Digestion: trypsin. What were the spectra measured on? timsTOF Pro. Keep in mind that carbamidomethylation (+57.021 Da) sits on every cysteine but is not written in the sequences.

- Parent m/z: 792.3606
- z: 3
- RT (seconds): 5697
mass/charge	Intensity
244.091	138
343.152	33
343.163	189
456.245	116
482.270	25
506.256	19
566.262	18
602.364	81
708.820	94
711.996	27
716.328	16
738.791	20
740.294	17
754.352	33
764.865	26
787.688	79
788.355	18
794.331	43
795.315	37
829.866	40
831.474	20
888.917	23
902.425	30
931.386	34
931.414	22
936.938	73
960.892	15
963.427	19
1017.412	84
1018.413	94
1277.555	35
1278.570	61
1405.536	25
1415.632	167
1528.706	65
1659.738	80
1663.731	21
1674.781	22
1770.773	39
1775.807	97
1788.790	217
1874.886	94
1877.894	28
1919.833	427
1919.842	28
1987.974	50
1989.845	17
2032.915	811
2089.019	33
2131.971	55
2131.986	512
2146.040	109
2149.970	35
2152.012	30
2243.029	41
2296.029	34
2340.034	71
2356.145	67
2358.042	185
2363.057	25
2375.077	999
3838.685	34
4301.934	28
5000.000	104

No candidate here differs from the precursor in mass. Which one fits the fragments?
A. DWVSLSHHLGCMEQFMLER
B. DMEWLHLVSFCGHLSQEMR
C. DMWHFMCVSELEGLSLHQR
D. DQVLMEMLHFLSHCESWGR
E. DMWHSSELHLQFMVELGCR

D.

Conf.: 0.99
Annotation:
ion	m/z
b2	244.091
b3	343.163
b4	456.245
y9^2	566.262
b6	716.328
y12^2	764.865
y6	794.331
y7	931.386
y8	1018.413
y10	1278.570
y11	1415.632
y12	1528.706
y13	1659.738
y14-H2O	1770.773
y14	1788.790
y15	1919.833
y16	2032.915
y17	2131.986
y18-NH3	2243.029
prec	2375.077